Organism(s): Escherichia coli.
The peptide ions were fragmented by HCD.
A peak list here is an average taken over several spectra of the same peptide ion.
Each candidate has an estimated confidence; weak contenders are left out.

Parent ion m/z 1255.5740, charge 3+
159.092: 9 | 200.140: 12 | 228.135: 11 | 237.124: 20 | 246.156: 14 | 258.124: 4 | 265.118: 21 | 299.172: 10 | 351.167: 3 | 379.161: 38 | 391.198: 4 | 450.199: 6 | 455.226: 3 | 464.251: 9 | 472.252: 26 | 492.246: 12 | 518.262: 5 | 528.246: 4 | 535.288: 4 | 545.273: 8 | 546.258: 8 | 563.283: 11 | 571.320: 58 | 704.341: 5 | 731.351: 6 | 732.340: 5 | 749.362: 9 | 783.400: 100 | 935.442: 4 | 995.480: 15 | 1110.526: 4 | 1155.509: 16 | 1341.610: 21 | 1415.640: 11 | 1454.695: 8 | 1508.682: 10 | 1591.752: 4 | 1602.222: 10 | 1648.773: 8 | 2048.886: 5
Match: TYNIAWWGNNYYDVNELGHISVC(+57.02)PDPDVPEAR
Assignment confidence: secure
Competing matches: n/a
Formula: C169H238N44O53S; Theoretical neutral mass: 3763.7002 Da; Explained intensity: 93%; Bonds covered: 16 of 31; Protein match: Biosynthetic arginine decarboxylase (speA, P21170); Species: Escherichia coli; Residues the ladder does not order: T1-Y2, G8-L17, S21-V22, P24-D25, P26-D27, P29-E30, A31-R32
What each peak is: Imm-W = 159.09; internal-NI-CO = 200.14; internal-NI = 228.14; a2 = 237.12; y2 = 246.16; internal-AW = 258.12; b2 = 265.12; internal-NIA = 299.17; a3 = 351.17; b3 = 379.16; internal-YNI = 391.20; y4-NH3 = 455.23; a4 = 464.25; y4 = 472.25; b4 = 492.25; a5 = 535.29; b5-H2O = 545.27; b5-NH3 = 546.26; b5 = 563.28; y5 = 571.32; b6-H2O = 731.35; b6-NH3 = 732.34; b6 = 749.36; y7 = 783.40; b7 = 935.44; y9 = 995.48; y10 = 1155.51; y12 = 1341.61; y25²⁺ = 1415.64; y13 = 1454.70; y26²⁺ = 1508.68; y14 = 1591.75; y15 = 1648.77